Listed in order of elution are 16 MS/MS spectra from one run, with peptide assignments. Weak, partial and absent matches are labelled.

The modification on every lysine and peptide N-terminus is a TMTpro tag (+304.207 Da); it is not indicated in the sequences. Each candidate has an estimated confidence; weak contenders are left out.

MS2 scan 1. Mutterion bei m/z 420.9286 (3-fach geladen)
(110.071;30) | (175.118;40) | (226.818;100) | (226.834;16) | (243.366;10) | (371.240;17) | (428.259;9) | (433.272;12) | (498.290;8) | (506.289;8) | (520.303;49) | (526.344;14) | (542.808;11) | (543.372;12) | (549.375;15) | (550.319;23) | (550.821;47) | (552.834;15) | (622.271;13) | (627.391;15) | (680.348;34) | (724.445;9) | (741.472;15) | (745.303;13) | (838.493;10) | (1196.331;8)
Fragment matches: {"y(1) +R": 175.118, "y(4) +VIR": 543.372, "y(6) +PT": 741.472, "y(6)++": 371.240, "y(7)++ +N": 428.259, "b(2) +TN": 520.303, "y(4)-NH3": 526.344, "y(5)-NH3": 627.391, "y(6)-NH3": 724.445, "y(7)-NH3": 838.493}
Possible sequences:
#1 TNPTVIRR - strong
Formula: C48[13C]7H98N16[15N]2O15
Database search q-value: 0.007
Precursor neutral mass: 1259.764 Da

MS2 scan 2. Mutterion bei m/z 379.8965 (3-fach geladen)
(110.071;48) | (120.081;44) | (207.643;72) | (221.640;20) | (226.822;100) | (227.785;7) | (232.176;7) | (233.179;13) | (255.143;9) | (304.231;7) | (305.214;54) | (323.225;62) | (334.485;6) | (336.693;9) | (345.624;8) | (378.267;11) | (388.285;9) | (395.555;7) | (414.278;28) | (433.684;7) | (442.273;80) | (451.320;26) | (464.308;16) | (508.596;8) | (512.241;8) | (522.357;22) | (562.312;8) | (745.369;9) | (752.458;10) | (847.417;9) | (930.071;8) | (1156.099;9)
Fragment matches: none
Possible sequences: unassigned
Precursor neutral mass: 1136.668 Da

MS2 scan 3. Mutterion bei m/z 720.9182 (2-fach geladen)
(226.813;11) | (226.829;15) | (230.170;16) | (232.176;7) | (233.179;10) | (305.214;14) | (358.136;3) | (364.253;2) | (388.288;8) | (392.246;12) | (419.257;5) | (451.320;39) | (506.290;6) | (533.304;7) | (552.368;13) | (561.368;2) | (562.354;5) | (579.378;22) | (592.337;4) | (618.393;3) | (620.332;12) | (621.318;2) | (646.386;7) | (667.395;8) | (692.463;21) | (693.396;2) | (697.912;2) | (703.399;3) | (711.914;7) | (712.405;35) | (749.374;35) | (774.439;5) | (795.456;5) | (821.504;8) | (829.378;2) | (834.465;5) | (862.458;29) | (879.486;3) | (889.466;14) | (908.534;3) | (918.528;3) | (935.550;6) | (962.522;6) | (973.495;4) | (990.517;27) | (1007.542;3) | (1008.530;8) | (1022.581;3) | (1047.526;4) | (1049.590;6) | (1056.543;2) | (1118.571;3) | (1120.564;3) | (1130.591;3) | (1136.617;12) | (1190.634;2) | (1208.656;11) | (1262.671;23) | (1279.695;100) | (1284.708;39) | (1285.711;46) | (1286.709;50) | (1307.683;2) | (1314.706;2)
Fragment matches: {"y(1) +K": 451.320, "y(2) +Q": 579.378, "y(3) +L": 692.463, "y(4) +E": 821.504, "y(5) +N": 935.550, "y(6) +N": 1049.590, "b(1) +S": 392.246, "b(2) +N": 506.290, "b(3) +N": 620.332, "b(4) +E": 749.374, "b(5) +L": 862.458, "b(6) +Q": 990.517, "y(2)-H2O": 561.368, "y(2)-NH3": 562.354, "y(5)-NH3": 918.528, "b(6)-NH3": 973.495, "a(1)": 364.253, "a(3)": 592.337, "a(5)": 834.465, "a(6)": 962.522, "prec-H2O++": 711.914, "prec-NH3++": 712.405, "NNE internal": 358.136, "tag ion": 305.214}
Possible sequences:
#1 SNNELQK - strong
Formula: C49[13C]14H107N13[15N]4O20
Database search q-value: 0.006
Precursor neutral mass: 1439.822 Da
Likely co-fragmented peptide: NNLQDTK (2+), giving b(2) 533.304, y(2) 552.368, b(3) 646.386, y(3) 667.395, b(4) 774.439, y(4) 795.456, b(5) 889.466, y(5) 908.534, y(6) 1022.581

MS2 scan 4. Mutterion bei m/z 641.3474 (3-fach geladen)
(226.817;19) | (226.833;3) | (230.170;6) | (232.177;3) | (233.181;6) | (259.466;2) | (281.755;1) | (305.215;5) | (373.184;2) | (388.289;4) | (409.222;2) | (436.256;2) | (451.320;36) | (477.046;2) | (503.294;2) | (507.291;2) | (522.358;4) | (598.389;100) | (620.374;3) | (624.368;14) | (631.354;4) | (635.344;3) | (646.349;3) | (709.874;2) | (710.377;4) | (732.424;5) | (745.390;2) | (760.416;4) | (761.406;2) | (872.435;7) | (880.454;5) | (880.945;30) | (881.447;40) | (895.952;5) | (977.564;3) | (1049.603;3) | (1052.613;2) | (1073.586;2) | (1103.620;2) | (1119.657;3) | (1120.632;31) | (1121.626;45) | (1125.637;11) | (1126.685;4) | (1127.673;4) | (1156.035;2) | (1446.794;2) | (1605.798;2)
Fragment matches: none
Possible sequences: no reliable match
Precursor neutral mass: 1921.020 Da

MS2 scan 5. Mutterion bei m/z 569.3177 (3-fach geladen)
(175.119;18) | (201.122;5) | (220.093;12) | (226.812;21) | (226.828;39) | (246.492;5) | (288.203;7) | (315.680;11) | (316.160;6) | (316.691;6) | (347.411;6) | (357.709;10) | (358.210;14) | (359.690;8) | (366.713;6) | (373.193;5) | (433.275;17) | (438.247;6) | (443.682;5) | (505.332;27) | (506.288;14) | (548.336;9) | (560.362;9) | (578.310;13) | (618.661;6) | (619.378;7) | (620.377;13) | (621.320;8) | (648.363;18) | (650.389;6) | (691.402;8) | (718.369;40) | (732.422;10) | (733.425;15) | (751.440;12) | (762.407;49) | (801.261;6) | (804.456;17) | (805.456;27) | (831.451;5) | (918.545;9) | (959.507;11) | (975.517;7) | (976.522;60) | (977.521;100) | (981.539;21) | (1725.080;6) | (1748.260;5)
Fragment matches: none
Possible sequences: no confident match
Precursor neutral mass: 1704.931 Da

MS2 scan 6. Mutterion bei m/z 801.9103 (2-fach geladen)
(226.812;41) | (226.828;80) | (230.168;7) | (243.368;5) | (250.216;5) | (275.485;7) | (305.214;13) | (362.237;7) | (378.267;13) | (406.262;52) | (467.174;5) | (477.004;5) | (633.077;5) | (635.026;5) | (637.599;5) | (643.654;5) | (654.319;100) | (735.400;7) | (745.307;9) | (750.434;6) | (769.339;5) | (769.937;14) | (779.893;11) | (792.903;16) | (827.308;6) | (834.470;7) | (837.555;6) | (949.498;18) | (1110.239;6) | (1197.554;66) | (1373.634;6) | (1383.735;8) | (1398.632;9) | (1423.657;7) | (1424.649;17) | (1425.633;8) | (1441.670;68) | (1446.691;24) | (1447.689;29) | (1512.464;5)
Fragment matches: {"y(6)": 654.319, "y(7) +D": 769.339, "y(11)": 1197.554, "b(1) +T": 406.262, "b(4) +PTM": 735.400, "b(5) +V": 834.470, "b(6) +D": 949.498, "a(1)": 378.267, "prec-H2O++": 792.903, "tag ion": 305.214}
Possible sequences:
#1 TPTMVDAGTSYR - weak
Precursor neutral mass: 1601.806 Da

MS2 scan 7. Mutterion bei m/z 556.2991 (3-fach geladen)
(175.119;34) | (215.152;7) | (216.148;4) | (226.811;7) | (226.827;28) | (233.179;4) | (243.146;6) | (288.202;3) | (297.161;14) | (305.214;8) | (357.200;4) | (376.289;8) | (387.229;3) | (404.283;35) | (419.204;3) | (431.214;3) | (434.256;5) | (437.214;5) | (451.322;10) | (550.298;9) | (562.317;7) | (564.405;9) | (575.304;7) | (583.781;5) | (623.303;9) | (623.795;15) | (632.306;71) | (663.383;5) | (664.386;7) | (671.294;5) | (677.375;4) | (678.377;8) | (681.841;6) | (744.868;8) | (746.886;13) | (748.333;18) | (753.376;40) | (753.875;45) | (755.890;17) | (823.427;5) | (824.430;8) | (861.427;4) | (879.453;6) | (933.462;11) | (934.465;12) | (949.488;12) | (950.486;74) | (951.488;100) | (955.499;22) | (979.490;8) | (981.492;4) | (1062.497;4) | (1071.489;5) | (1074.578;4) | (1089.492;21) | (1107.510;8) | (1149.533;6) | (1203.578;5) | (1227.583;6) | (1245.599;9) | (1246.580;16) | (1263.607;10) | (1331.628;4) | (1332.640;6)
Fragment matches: {"y(1) +R": 175.119, "y(3) +FD": 437.214, "y(4)++ +R": 297.161, "y(11)++": 583.781, "y(12) +P": 1263.607, "y(12)++": 632.306, "b(1) +V": 404.283, "b(9)": 1074.578, "b(12)++ +RFD": 746.886, "y(3)-H2O": 419.204, "y(4)-H2O": 575.304, "y(6)-NH3": 748.333, "y(7)-NH3": 861.427, "y(7)-NH3++": 431.214, "y(10)-NH3": 1062.497, "y(11)-NH3": 1149.533, "y(12)-H2O": 1245.599, "y(12)-NH3": 1246.580, "y(12)-H2O++": 623.303, "y(12)-NH3++": 623.795, "a(1)": 376.289, "prec-H2O+++": 550.298, "tag ion": 305.214}
Possible sequences:
#1 VPSGGSLGDRFDR - strong
Formula: C65[13C]7H116N20[15N]2O23
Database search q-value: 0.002
Precursor neutral mass: 1665.875 Da

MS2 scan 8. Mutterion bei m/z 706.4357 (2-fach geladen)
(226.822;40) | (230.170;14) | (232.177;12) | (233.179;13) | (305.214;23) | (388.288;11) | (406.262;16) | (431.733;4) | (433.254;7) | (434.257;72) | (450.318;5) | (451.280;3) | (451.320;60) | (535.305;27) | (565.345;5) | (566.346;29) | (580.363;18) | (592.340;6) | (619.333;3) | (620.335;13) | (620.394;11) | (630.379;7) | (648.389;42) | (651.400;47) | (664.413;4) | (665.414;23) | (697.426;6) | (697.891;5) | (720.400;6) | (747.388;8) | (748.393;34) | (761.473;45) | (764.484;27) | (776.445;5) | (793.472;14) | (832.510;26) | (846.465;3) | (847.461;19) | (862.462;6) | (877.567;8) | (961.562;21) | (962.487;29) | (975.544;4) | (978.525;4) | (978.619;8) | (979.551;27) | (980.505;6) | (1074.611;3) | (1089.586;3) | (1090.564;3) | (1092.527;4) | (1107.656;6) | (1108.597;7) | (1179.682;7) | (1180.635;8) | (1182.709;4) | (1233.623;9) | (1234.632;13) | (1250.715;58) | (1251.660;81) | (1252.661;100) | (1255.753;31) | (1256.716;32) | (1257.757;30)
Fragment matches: {"y(1) +K": 451.320, "y(2) +E": 580.363, "y(3) +A": 651.400, "y(4) +I": 764.484, "y(5) +I": 877.567, "y(6) +T": 978.619, "b(1) +E": 434.257, "b(2) +T": 535.305, "b(3) +I": 648.389, "b(4) +I": 761.473, "b(5) +A": 832.510, "b(6) +E": 961.562, "b(3)-H2O": 630.379, "a(1)": 406.262, "a(3)": 620.394, "prec-H2O++": 697.426, "tag ion": 305.214}
Possible sequences:
#1 ETIIAEK - strong
Formula: C51[13C]14H112N10[15N]4O19
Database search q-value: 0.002
Precursor neutral mass: 1410.857 Da

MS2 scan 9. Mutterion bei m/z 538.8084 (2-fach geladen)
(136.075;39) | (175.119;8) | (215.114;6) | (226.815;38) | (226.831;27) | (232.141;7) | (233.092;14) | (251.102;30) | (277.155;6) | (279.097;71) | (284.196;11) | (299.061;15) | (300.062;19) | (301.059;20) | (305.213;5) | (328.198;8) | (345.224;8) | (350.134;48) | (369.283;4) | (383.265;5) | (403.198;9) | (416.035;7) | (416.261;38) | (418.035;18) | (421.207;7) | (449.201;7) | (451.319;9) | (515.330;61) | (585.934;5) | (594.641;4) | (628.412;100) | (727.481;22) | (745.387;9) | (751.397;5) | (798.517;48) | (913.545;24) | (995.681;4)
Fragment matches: none
Possible sequences: unknown
Precursor neutral mass: 1075.602 Da

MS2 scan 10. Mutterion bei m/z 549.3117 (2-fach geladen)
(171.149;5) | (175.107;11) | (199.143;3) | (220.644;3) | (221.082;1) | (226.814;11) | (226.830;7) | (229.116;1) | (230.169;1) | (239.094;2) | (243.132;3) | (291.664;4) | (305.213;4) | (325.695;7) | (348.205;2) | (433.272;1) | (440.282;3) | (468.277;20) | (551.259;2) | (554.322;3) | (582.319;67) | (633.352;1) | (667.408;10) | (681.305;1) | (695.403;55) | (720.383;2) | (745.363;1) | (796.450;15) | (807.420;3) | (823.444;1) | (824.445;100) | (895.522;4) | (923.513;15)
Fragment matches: {"y(2) +VG": 175.107, "b(1) +Y": 468.277, "b(2) +N": 582.319, "b(3) +L": 695.403, "b(4) +E": 824.445, "b(5) +V": 923.513, "b(4)-NH3": 807.420, "a(1)": 440.282, "a(2)": 554.322, "a(3)": 667.408, "a(4)": 796.450, "a(5)": 895.522, "VV-CO internal": 171.149, "VV internal": 199.143, "EV internal": 229.116, "LE internal": 243.132, "tag ion": 305.213}
Possible sequences:
#1 YNLEVVG - weak
Precursor neutral mass: 1096.609 Da

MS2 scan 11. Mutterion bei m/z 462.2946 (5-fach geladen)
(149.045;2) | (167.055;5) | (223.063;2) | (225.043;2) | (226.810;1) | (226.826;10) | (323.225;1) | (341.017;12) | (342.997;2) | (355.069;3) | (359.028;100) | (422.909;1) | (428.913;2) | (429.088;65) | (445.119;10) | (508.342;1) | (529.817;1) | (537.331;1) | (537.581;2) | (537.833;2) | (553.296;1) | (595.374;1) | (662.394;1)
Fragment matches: none
Possible sequences: unknown
Precursor neutral mass: 2306.437 Da

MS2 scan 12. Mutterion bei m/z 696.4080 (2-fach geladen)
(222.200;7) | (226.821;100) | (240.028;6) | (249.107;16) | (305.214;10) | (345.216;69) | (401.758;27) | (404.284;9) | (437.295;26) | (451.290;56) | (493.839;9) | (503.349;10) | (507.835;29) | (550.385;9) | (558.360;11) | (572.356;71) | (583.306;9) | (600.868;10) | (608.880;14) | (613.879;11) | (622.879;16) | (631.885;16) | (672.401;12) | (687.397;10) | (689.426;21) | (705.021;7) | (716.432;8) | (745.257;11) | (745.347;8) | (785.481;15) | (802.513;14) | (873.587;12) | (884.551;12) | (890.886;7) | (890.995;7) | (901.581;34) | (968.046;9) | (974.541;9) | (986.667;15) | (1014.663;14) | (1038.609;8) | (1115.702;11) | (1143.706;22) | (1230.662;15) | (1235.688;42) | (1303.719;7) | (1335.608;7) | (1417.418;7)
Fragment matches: {"y(2) +TE": 249.107, "b(3) +RID": 689.426, "b(4) +L": 802.513, "b(4)++": 401.758, "b(5) +V": 901.581, "b(5)++": 451.290, "b(6) +I": 1014.663, "b(6)++": 507.835, "b(7) +E": 1143.706, "b(7)++": 572.356, "b(8)++ +T": 622.879, "b(3)-NH3": 672.401, "b(4)-NH3": 785.481, "b(5)-NH3": 884.551, "b(8)-H2O++": 613.879, "a(5)": 873.587, "a(6)": 986.667, "a(7)": 1115.702, "prec-H2O++": 687.397, "tag ion": 305.214}
Possible sequences:
#1 RIDLVIETE - strong
Formula: C55[13C]7H107N13[15N]2O20
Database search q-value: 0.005
Precursor neutral mass: 1390.801 Da

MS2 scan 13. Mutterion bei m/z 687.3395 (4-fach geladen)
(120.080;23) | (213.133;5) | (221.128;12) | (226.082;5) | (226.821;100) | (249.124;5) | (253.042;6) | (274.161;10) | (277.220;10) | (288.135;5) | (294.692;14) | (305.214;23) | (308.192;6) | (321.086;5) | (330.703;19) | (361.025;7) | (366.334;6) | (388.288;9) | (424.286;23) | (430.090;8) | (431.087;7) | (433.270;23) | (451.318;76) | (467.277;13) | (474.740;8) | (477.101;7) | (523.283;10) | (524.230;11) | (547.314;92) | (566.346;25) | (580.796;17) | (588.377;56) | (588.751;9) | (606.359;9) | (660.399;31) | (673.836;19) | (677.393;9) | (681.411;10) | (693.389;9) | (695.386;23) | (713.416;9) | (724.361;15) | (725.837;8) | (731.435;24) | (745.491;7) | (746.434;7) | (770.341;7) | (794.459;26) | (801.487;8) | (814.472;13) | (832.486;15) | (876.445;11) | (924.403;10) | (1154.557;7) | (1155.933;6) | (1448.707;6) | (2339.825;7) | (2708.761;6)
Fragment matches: none
Possible sequences: none found
Precursor neutral mass: 2745.329 Da

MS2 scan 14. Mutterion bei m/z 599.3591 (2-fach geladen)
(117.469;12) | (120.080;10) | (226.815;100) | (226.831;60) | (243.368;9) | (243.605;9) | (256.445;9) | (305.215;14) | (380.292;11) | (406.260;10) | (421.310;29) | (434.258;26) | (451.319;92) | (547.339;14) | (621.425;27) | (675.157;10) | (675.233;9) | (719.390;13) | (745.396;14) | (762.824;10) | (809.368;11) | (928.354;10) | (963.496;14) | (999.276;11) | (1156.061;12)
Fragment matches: none
Possible sequences: none found
Precursor neutral mass: 1196.704 Da

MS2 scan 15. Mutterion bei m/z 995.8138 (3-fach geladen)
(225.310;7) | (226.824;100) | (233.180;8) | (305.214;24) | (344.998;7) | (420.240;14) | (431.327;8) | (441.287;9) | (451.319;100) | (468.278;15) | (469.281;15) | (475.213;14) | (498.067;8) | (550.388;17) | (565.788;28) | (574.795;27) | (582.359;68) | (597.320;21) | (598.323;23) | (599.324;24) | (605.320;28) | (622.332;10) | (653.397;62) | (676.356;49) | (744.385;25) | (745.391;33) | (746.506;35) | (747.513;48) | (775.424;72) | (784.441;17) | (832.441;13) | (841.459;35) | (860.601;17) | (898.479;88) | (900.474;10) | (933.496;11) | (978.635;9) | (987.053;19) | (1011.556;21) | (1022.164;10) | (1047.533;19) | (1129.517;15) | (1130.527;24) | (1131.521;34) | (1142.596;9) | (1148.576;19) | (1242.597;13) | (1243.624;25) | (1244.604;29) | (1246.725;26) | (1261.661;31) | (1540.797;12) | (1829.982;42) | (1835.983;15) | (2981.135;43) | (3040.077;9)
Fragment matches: none
Possible sequences: no confident match
Precursor neutral mass: 2984.420 Da

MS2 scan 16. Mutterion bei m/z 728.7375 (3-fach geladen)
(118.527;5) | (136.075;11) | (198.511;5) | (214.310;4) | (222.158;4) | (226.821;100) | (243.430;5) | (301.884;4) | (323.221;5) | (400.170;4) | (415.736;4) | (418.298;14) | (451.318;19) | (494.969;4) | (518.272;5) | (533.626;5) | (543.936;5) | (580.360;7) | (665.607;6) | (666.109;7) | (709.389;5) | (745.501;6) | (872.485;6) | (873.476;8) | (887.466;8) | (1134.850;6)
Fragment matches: none
Possible sequences: no peptide assigned
Precursor neutral mass: 2183.191 Da

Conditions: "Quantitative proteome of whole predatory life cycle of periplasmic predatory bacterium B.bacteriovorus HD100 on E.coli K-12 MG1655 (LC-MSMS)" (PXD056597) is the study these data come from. This sample is of Bdellovibrio bacteriovorus HD100 origin. Protease for the digest: trypsin. Instrument of acquisition: Orbitrap Fusion Lumos.